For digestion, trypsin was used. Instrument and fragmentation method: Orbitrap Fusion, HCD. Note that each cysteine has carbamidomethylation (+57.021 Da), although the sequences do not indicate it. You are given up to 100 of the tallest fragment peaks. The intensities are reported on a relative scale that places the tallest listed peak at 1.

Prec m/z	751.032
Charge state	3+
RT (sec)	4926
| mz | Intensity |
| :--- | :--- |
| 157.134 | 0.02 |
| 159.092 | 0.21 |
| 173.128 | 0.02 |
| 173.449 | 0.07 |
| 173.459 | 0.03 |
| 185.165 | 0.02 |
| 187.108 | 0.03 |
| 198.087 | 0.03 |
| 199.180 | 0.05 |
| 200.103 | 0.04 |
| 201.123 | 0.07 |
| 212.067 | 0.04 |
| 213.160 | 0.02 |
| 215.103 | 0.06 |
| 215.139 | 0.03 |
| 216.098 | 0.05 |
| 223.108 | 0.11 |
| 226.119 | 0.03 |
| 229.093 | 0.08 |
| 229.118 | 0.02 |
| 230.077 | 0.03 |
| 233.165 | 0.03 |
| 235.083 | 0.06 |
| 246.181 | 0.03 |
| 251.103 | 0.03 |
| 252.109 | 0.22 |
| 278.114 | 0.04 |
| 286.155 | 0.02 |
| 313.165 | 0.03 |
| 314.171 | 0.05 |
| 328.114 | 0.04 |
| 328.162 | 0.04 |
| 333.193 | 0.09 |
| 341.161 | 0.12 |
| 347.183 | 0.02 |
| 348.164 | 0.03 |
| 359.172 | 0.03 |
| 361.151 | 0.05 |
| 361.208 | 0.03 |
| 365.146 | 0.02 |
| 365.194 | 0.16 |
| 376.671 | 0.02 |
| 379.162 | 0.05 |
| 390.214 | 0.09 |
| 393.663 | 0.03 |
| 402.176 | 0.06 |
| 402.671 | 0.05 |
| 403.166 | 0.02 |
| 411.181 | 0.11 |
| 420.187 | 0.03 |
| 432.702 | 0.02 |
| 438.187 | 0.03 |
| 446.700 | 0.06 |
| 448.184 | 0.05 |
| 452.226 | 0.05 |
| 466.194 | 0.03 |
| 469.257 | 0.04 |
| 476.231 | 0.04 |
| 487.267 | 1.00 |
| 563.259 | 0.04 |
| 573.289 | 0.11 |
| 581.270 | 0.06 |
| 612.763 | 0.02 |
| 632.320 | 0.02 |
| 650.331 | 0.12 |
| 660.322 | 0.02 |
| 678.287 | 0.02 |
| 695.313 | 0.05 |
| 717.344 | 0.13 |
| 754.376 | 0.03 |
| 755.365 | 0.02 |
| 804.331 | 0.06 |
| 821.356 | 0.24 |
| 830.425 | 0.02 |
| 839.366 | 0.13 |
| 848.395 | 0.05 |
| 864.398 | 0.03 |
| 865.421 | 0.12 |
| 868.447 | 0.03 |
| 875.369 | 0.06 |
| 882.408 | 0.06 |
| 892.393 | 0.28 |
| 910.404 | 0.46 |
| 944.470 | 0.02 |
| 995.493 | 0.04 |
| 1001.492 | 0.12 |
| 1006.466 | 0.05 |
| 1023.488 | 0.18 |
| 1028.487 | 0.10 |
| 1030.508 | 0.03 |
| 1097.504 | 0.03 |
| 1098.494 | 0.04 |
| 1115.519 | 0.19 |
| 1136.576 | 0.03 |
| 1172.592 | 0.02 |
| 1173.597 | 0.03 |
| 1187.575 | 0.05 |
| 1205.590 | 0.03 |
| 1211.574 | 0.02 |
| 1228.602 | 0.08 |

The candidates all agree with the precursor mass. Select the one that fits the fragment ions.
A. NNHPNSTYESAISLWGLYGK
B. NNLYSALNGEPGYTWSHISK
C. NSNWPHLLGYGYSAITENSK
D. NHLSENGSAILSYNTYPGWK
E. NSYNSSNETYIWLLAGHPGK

D, peptide NHLSENGSAILSYNTYPGWK. In terms of matched b and y ions, the counts are 1 for A, 2 for B, 0 for C, 20 for D and 1 for E.

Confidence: 99%
Ion assignments:
y4	487.267
b9	910.404
b9-H2O	892.393
b8-H2O	821.356
b2	252.109
imm(W)	159.092
y9	1115.519
b10	1023.488
b3	365.194
b8	839.366
y7	865.421
y5	650.331
internal PGW	341.161
b8-H2O++	411.181
internal SY-CO	223.108
y8	1028.487
y3	390.214
y2	333.193
y10	1228.602
internal LS	201.123
b9-H2O++	446.700
b2-NH3	235.083
b5	581.270
a9	882.408
b4	452.226
b6	695.313
y7-NH3	848.395
internal NT	216.098
internal YNT-H2O	361.151
internal YNT	379.162
b10-NH3	1006.466
y4-H2O	469.257
b5-H2O	563.259
internal YN	278.114
y9-NH3	1098.494
a10	995.493
internal SY	251.103
y9-H2O	1097.504
b12-H2O	1205.590
internal SYNT	466.194
internal NT-H2O	198.087
b11	1136.576
b6++	348.164
b8++	420.187
internal LS-CO	173.128
b7++	376.671
y10-NH3	1211.574
b6-NH3	678.287
internal SYN	365.146
b3-H2O	347.183